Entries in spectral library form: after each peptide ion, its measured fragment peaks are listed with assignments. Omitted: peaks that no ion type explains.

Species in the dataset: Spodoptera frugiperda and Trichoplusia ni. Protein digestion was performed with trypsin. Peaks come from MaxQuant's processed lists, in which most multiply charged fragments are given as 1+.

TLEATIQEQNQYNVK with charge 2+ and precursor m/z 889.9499
	147.112 (882) = y1
	173.091 (692) = AT internal
	187.144 (9999) = a2
	215.140 (5903) = b2
	284.124 (862) = EAT-H2O internal
	302.133 (1141) = EAT internal
	326.174 (1169) = b3-H2O
	344.185 (4375) = b3
	360.221 (1507) = y3
	415.218 (1504) = b4
	498.259 (1621) = b5-H2O
	516.271 (892) = b5
	523.285 (1351) = y4
	765.388 (2968) = y6
	893.450 (1424) = y7
	1022.490 (4880) = y8
	1133.520 (4257) = y9-NH3
	1150.558 (8876) = y9
	1263.633 (4094) = y10
	1364.683 (1127) = y11
	1435.732 (1542) = y12
	1564.783 (905) = y13
Conf.: almost certain

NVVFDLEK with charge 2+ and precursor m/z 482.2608
	120.081 (1439) = immonium F
	129.103 (1315) = y1-H2O
	130.087 (514) = y1-NH3
	147.113 (1745) = y1
	186.124 (8798) = a2
	214.119 (1907) = b2
	229.118 (353) = DL internal
	258.144 (1158) = y2-H2O
	276.156 (1199) = y2
	362.170 (1586) = VFD internal
	389.239 (1265) = y3
	504.267 (1409) = y4
	505.228 (439) = FDLE internal
	651.337 (4604) = y5
	750.403 (9999) = y6
Conf.: almost certain